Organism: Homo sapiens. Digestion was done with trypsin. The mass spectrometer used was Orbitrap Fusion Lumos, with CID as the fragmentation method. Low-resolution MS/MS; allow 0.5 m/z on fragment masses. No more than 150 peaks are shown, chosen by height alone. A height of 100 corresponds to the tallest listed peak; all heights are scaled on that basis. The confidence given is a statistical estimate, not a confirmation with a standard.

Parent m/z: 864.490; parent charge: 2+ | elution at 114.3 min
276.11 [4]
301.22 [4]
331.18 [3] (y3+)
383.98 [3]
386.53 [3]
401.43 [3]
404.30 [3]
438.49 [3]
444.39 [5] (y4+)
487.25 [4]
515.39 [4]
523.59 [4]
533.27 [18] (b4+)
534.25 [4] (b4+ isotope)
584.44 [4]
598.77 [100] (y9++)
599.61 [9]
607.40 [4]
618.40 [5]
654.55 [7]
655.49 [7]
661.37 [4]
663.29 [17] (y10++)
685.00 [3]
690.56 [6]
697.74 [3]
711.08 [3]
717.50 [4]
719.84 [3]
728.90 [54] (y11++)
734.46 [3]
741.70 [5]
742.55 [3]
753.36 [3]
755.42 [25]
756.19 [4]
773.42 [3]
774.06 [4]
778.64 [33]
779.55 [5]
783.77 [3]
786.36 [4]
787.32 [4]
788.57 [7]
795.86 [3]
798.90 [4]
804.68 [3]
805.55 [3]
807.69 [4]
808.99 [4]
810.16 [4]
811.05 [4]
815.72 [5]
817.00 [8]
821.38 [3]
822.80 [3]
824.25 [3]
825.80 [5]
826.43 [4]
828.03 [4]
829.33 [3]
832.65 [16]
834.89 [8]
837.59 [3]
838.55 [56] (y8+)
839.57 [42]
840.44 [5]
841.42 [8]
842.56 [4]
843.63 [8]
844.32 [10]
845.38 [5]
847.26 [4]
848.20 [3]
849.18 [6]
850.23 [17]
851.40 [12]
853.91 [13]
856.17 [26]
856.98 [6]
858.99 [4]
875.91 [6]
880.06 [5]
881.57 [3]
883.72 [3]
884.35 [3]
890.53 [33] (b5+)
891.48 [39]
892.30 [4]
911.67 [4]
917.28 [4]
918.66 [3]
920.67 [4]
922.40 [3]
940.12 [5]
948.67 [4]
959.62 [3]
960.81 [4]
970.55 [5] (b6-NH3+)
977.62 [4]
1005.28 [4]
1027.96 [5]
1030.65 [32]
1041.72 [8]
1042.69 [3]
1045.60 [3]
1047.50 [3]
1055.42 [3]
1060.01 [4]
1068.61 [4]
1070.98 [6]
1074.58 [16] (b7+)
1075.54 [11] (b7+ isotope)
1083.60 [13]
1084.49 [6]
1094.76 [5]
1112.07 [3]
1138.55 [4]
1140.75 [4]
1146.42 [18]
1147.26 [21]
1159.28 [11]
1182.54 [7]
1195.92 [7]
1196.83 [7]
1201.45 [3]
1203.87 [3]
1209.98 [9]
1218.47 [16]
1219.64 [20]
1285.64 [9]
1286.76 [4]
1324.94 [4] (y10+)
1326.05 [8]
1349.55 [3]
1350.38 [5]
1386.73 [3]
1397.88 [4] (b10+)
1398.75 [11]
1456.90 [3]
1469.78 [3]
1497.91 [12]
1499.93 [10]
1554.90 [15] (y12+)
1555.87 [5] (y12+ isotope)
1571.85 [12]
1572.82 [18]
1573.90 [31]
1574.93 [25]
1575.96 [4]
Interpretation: (+42.01)-MVMEK(+229.16)PSPLLVGR
Confidence: 99%
Molecular formula: C74[13C]4H135N18[15N]O20S2 | Monoisotopic mass: 1726.9677 Da | Explained intensity: 27% | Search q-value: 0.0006 | Neutral mass: 1726.965 Da | Order taken from the database: P6-S7, P8-L9, V11-R13